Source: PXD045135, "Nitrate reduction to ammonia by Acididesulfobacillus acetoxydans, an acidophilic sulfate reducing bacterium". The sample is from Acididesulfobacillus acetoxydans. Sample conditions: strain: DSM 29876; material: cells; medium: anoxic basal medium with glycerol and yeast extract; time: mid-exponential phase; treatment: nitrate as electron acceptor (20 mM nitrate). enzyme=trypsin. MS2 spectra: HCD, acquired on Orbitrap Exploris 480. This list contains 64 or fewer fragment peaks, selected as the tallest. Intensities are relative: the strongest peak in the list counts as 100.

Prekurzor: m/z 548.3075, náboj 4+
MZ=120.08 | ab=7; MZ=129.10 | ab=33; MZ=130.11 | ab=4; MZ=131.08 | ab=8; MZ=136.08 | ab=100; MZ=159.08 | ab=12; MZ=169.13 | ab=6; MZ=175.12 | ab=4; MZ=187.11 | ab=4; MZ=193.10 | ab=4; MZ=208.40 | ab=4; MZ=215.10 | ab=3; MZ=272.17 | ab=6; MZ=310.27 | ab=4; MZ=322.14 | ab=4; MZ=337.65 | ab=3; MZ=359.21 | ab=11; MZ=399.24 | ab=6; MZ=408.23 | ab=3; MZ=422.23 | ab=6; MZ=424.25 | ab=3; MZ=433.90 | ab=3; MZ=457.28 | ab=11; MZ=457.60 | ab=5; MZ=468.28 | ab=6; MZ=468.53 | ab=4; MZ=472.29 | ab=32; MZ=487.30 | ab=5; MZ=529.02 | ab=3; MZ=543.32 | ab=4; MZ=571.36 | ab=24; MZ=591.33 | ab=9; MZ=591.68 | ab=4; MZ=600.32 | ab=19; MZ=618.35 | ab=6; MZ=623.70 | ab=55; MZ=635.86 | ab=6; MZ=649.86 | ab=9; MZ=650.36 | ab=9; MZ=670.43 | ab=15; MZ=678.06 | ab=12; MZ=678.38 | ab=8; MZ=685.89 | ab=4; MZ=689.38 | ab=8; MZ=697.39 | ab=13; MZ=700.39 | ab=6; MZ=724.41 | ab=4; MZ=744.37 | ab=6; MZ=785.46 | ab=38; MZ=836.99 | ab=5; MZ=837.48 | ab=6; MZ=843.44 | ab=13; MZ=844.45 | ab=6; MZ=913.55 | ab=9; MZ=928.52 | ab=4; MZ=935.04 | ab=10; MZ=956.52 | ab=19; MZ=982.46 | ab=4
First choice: TGYPVFRDEVLKDVVLSPR (prob. 99%)
Modifications: none
Molecular formula: C100H160N26O29
Theoretical neutral mass: 2189.1845 Da
Matched intensity: 58%
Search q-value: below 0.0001
Protein match: Sulfite reductase (NADPH) (DEACI_4027, A0A8S0WRB9)
Taxon: Acididesulfobacillus acetoxydans
Order not shown by the fragments: T1-G2, P4-L11
Matched peaks:
175.12,y1
272.17,y2
359.21,y3
472.29,y4
571.36,y5
670.43,y6
785.46,y7
913.55,y8
457.28,y8++
935.04,y16++
623.70,y16+++
678.06,y17+++
159.08,b2
322.14,b3
131.08,a2
187.11,int. DV-CO
215.10,int. DV
744.37,int. PVFRDE
120.08,immonium F
136.08,immonium Y